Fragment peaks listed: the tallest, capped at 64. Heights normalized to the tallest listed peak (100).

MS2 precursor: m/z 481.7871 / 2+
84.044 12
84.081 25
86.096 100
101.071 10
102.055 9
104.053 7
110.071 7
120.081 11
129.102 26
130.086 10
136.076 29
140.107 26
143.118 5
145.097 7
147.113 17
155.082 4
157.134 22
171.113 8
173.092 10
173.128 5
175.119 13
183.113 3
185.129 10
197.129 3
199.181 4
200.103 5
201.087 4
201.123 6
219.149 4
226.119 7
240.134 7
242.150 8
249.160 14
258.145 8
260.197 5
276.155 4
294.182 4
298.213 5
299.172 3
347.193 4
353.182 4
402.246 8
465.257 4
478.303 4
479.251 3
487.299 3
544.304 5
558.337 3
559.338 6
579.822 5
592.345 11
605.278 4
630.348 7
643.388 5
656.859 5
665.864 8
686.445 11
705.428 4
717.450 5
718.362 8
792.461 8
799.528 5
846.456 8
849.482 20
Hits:
  LGSLNK(prop)FK, 90%
Mods: propionylation on K6 | Chemical formula: C45H75N11O12 | Precursor error: -0.0 ppm | Share of listed intensity explained: 43% | Bonds covered: 7 of 7 | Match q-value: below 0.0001 | Protein's organism: Homo sapiens | Observed mass: 961.560 Da
Annotated peaks: 147.113 (y1), 294.182 (y2), 478.303 (y3), 592.345 (y4), 705.428 (y5), 792.461 (y6), 849.482 (y7), 171.113 (b2), 258.145 (b3), 129.102 (y1-H2O), 130.086 (y1-NH3), 240.134 (b3-H2O), 143.118 (a2), 84.081 (imm(K-NH3)), 86.096 (imm(L/I)), 120.081 (imm(F))

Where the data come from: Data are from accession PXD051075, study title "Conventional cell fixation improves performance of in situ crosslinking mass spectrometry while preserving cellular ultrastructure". The study's record names Escherichia coli and Homo sapiens. Experimental condition: strain: A549; material: cells; treatment: 4% formaldehyde fixation; dose: 1 mM labeling reagent; time: 30 min labeling; medium: Ham's F-12K with 10% FBS. Proteolysis was carried out with trypsin. Run on Orbitrap Eclipse, fragmented with HCD.